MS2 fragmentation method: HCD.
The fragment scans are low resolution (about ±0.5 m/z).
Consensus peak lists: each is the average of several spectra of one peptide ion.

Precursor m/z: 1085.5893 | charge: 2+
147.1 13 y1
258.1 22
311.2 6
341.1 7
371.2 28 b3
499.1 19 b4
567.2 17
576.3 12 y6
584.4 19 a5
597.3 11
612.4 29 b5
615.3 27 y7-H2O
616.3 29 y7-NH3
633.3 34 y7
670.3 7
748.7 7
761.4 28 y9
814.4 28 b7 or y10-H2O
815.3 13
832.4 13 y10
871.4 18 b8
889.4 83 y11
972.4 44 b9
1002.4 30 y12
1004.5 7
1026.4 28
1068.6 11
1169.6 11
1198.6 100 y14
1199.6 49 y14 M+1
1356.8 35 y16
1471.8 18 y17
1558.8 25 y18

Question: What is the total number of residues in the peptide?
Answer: 23 residues.

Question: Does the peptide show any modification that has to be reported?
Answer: No, nothing to report.

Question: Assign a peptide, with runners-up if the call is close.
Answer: LKEQISDGTPVIGAGAGTGISAK - high